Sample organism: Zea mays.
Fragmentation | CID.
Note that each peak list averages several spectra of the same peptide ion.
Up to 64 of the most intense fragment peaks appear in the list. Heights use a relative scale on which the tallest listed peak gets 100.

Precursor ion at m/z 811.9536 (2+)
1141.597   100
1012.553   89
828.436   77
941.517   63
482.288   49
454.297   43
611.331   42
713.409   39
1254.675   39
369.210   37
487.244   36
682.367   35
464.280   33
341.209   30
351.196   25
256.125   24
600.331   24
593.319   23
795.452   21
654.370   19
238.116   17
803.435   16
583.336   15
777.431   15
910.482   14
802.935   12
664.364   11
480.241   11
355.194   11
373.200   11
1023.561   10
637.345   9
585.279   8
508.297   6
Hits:
- GPTLLEALDLINEPK (confidence 99%)
Modified residues: none
Monoisotopic mass: 1621.8927 Da
Share of listed intensity explained: 97%
Bonds covered: 10 of 14
Protein: Elongation factor 1-alpha (EF1A, Q41803)
Protein positions: 213-227
Fragment assignments:
238.116  b3-H2O
256.125  b3
341.209  a4
351.196  b4-H2O
355.194  y3-H2O
369.210  b4
373.200  y3
454.297  a5
464.280  b5-H2O
482.288  b5
487.244  y4
583.336  a6
593.319  b6-H2O
600.331  y5
611.331  b6
654.370  a7
664.364  b7-H2O
682.367  b7
713.409  y6
777.431  b8-H2O
795.452  b8
802.935  precursor-H2O 2+
803.435  precursor-NH3 2+
828.436  y7
910.482  b9
941.517  y8
1012.553  y9
1023.561  b10
1141.597  y10
1254.675  y11